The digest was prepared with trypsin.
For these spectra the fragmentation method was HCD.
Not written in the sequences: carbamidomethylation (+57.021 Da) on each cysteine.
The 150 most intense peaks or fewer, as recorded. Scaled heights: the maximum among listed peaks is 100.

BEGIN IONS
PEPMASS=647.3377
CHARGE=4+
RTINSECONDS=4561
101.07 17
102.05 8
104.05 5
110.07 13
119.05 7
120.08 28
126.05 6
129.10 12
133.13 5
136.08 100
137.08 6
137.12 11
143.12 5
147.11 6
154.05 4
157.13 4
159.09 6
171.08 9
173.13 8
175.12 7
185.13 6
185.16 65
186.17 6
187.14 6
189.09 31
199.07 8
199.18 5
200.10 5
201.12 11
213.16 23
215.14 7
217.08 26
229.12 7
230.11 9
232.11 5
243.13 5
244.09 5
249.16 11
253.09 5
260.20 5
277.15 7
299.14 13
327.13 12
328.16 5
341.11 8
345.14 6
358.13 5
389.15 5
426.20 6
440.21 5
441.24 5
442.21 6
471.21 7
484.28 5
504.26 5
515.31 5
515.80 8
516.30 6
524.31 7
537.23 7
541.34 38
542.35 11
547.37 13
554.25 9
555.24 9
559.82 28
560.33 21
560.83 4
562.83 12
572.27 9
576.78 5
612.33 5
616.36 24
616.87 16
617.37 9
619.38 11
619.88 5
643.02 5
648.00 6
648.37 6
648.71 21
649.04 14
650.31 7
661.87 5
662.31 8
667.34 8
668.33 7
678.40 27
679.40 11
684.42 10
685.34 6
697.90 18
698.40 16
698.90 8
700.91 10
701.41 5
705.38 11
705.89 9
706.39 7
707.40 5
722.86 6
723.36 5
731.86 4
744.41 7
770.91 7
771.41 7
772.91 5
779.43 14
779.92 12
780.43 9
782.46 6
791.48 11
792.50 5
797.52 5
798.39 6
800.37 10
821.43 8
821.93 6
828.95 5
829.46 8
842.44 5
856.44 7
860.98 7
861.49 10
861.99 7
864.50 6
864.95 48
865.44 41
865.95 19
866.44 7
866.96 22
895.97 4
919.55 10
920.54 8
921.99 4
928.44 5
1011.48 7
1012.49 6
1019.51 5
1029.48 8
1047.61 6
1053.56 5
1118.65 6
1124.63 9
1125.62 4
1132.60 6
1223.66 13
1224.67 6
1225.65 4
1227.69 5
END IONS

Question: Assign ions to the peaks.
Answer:
* 175.12 = y1 +R
* 541.34 = y5
* 678.40 = y6 +H
* 791.48 = y7 +I
* 919.55 = y8 +Q
* 1047.61 = y9 +Q
* 524.31 = y9(2+)
* 1118.65 = y10 +A
* 559.82 = y10(2+)
* 616.36 = y11(2+) +L
* 697.90 = y12(2+) +Y
* 779.43 = y13(2+) +Y
* 244.09 = b2 +QD
* 358.13 = b3 +N
* 471.21 = b4 +L
* 572.27 = b5 +T
* 685.34 = b6 +I
* 800.37 = b7 +D
* 1029.48 = b9 +TQ
* 515.80 = y9-17(2+)
* 770.91 = y13-17(2+)
* 341.11 = b3-17
* 554.25 = b5-18
* 555.24 = b5-17
* 667.34 = b6-18
* 668.33 = b6-17
* 1011.48 = b9-18
* 101.07 = a1
* 327.13 = int(DTQ-18)
* 345.14 = int(DTQ)
* 440.21 = int(YYL)
* 441.24 = int(LAQQ)
* 110.07 = immonium H
* 136.08 = immonium Y
* 137.08 = immonium Y 13C
* 516.30 = y9-17(2+) 13C
* 542.35 = y5 13C
* 560.33 = y10(2+) 13C
* 560.83 = y10(2+) 13C2
* 616.87 = y11(2+) 13C
* 617.37 = y11(2+) 13C2
* 679.40 = y6 13C
* 698.40 = y12(2+) 13C
* 698.90 = y12(2+) 13C2
* 771.41 = y13-17(2+) 13C
* 1012.49 = b9-18 13C

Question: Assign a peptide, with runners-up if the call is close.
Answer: QDNLTIDTQYYLAQQIHPVVAR
Probability correct: 0.99

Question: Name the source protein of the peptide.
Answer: DNA polymerase alpha catalytic subunit (POLA1, P09884), residues 1201 to 1222.